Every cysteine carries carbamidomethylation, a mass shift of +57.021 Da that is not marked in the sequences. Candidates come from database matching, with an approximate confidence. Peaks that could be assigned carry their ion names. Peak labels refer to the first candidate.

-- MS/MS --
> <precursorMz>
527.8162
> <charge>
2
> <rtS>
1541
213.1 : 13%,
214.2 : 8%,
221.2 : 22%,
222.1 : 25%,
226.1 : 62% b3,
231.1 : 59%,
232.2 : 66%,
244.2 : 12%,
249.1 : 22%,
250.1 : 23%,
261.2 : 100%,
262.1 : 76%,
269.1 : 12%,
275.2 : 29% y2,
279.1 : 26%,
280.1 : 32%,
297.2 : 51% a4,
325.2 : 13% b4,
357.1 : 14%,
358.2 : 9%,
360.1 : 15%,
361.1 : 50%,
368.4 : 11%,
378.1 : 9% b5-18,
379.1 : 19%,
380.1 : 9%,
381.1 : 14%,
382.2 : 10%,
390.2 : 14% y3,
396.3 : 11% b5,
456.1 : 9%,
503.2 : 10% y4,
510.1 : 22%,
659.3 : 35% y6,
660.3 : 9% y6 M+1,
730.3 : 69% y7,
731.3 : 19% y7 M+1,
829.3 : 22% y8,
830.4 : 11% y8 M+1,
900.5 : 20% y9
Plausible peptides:
- GPAVAGVLDKK, 0.99
Molecular formula: C47H83N13O14
Backbone bonds with an ion: 7 of 10
Observed mass: 1053.618 Da
Residues whose order the peaks leave open: G1-P2, G6-V7

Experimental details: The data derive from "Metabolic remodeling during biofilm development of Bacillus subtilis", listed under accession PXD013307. The sample was taken from Bacillus subtilis subsp. subtilis NCIB 3610 = ATCC 6051 = DSM 10. The sample: strain: NCIB 3610; material: pellicle biofilm cells; time: 28 h. Enzyme: trypsin. Note that fragmentation was by HCD. Fragment tolerance: 0.5 m/z.